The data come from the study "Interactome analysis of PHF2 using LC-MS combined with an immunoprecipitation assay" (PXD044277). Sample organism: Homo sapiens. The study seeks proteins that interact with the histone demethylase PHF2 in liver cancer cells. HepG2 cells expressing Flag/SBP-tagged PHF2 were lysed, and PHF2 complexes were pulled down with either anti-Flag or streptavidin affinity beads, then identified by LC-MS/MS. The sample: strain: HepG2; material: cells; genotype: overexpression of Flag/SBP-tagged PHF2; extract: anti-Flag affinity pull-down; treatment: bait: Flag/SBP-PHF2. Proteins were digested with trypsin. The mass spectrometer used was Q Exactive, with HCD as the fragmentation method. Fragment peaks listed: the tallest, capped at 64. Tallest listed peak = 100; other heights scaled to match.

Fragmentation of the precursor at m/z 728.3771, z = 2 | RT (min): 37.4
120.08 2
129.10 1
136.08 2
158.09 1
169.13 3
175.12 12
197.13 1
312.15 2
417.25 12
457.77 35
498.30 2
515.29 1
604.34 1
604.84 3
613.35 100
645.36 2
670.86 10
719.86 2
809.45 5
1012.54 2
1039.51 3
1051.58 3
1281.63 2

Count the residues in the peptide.
12 amino acid residues.

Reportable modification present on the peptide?
None.

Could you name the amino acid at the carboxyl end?
That is arginine (R).

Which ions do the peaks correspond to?
158.09 y1-NH3+
169.13 int PV-CO
175.12 y1+
197.13 int PV
312.15 int DPV
417.25 y3+
457.77 y7++
498.30 int DLRL
515.29 y8++
604.34 y10-H2O++
604.84 y10-NH3++
613.35 y10++
645.36 y5+
670.86 y11++
719.86 precursor-NH3++
1012.54 y8-NH3+
1039.51 b9+
1281.63 b11+

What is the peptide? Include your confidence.
DDPVDLRLDIER
Assignment confidence: confident
Alternatives: none in contention

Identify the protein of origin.
Thyroid hormone receptor-associated protein 3 (THRAP3, Q9Y2W1), residues 712 to 723.